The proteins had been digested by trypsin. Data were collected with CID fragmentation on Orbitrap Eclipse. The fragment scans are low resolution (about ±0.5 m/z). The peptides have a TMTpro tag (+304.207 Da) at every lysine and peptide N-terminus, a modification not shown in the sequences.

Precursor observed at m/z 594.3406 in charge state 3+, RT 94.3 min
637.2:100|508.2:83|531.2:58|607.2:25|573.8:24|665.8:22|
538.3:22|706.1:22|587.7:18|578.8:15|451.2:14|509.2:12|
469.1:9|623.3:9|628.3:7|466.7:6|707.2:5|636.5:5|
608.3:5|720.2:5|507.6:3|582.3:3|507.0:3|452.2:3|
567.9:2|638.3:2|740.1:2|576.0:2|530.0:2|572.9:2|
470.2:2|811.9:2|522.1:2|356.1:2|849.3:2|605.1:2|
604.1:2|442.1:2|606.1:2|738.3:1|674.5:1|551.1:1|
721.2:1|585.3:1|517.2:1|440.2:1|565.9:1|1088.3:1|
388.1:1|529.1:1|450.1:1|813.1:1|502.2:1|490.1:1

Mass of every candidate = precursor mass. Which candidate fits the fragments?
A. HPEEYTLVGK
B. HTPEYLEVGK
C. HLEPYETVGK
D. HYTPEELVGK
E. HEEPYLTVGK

HYTPEELVGK, choice D. Matching b and y ions: 9 for A, 10 for B, 7 for C, 15 for D and 8 for E.

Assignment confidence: near certain
Ions assigned: 637.2 b8++, 508.2 y2+, 531.2 b6++, 607.2 y3+, 665.8 b9++, 538.3 y7++, 706.1 b3+, 587.7 b7++, 578.8 b7-H2O++, 451.2 y1+, 509.2 y2+ isotope, 628.3 b8-H2O++, 466.7 b5++, 707.2 b3+ isotope, 608.3 y3+ isotope, 720.2 y4+, 452.2 y1+ isotope, 522.1 b6-H2O++, 849.3 y5+, 721.2 y4+ isotope